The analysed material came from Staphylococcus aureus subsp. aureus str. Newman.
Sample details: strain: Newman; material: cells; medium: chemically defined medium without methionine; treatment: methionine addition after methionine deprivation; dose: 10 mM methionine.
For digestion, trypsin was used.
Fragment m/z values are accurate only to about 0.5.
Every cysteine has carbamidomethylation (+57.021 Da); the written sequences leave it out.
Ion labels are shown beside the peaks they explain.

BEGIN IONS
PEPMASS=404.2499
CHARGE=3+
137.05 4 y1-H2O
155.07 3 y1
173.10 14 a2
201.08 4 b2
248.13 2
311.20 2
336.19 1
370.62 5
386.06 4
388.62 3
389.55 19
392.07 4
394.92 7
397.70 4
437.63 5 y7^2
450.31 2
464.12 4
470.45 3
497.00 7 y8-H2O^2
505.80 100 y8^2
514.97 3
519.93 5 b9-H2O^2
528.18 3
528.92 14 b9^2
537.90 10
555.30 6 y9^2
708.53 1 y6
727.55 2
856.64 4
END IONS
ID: TVK[Label:13C(6)15N(2)]R[Label:13C(6)15N(4)]PEVVEK[Label:13C(6)15N(2)] (0.99)
Intensity explained: 66%; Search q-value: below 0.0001; Protein: Transcription elongation factor GreA (greA, A6QHF1); Residues: 26-35; Organism: Staphylococcus aureus; Neutral mass: 1209.728 Da; Order not fixed by the main ion series: P5-E9